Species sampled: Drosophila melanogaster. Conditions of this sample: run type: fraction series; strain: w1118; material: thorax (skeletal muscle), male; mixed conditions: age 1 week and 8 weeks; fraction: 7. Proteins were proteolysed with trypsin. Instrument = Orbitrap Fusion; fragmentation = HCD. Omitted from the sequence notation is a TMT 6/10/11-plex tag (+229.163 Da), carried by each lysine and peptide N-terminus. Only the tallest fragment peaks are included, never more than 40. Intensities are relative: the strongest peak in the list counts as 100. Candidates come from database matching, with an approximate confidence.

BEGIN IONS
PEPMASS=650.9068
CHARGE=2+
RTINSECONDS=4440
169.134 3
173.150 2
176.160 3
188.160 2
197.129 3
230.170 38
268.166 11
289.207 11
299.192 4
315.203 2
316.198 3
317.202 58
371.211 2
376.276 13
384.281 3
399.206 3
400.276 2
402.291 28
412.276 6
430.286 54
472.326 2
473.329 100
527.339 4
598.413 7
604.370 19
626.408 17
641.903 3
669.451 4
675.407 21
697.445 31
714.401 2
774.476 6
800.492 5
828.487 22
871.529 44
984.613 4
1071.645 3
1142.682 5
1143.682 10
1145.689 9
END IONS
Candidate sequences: {"SLPVAMPK": "firm, 99%"}
Modified residues: only the fixed ones | Molecular formula: C54[13C]8H107N11[15N]2O14S | Calculated monoisotopic mass: 1299.7990 Da | Error: +0.0 ppm | Explained intensity: 91% | Cleavages seen: 7 of 7
Ions assigned:
m/z 376.276: y1
m/z 473.329: y2
m/z 604.370: y3
m/z 675.407: y4
m/z 774.476: y5
m/z 871.529: y6
m/z 984.613: y7
m/z 317.202: b1
m/z 430.286: b2
m/z 527.339: b3
m/z 626.408: b4
m/z 697.445: b5
m/z 828.487: b6
m/z 412.276: b2-H2O
m/z 289.207: a1
m/z 402.291: a2
m/z 598.413: a4
m/z 669.451: a5
m/z 800.492: a6
m/z 641.903: prec-H2O 2+
m/z 169.134: int(PV-CO)
m/z 197.129: int(PV)
m/z 268.166: int(PVA)
m/z 399.206: int(PVAM)
m/z 230.170: cleaved tag